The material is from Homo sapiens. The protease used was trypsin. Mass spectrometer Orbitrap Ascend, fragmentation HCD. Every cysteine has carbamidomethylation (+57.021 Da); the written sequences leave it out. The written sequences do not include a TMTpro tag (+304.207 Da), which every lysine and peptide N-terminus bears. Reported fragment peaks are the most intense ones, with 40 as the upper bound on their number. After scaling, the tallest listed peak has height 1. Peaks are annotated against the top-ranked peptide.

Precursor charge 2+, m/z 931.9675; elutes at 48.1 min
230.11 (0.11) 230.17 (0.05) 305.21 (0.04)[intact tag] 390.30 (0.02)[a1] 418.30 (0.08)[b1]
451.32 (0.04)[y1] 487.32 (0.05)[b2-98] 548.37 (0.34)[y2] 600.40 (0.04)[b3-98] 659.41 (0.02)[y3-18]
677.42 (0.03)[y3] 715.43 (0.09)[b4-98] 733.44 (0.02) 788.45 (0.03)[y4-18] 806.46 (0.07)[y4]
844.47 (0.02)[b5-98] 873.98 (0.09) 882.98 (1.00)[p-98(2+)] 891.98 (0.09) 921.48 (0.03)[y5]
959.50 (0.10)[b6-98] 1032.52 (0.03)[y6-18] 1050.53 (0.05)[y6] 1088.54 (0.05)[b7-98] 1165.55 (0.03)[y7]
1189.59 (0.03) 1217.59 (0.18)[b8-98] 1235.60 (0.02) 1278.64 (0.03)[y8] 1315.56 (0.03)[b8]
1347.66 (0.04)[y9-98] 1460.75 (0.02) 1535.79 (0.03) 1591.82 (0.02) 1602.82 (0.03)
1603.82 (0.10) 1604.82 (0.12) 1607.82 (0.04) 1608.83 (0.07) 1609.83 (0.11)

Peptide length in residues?
10 residues in total.

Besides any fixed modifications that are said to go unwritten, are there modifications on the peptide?
Yes, it has phosphorylation on S2.

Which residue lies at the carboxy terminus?
Lysine, written K.

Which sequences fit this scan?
{"LS(ph)LDEDEEPK": "99%"}

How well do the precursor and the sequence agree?
Error in ppm: -0.2 (calculated m/z 931.9676).